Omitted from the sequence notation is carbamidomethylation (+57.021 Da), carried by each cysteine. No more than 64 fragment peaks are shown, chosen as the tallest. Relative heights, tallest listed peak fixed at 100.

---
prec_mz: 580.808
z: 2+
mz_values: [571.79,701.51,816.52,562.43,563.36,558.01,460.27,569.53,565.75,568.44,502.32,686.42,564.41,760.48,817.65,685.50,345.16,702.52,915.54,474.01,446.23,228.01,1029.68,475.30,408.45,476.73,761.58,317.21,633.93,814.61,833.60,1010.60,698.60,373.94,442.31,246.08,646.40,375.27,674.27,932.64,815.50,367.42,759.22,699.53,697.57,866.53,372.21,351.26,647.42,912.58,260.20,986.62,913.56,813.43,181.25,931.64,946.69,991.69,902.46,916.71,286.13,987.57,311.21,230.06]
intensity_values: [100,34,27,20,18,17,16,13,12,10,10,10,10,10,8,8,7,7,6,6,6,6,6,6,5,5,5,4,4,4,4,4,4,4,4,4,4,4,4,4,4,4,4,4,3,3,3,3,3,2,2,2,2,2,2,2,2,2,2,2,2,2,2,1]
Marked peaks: 571.79 precursor-H2O++, 701.51 y6, 816.52 y7, 460.27 b5, 686.42 b7, 817.65 y7 isotope, 345.16 b4, 702.52 y6 isotope, 915.54 y8, 475.30 y4, 317.21 a4, 1010.60 b10, 442.31 b5-H2O, 246.08 b3, 351.26 y6++, 986.62 y9, 916.71 y8 isotope, 987.57 y9 isotope
Leading candidate: SSAVDPEPQVK[+4.0251]
How sure: firm
PTMs: a SILAC label on K11
Matched intensity: 50%
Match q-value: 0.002
From protein: Heterochromatin protein 1-binding protein 3 (HP1BP3, Q5SSJ5)
Location: 248-258
Organism: Homo sapiens
Order not shown by the fragments: P6-E7, P8-V10

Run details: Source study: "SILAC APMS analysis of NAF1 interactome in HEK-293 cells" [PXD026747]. The sample derives from Homo sapiens. Experimental condition: strain: Flp-In T-REx 293; material: cells; time: 3 h induction. Proteolysis: trypsin. MS/MS acquired on LTQ Orbitrap Elite. Expect fragment mass errors of up to 0.5 m/z.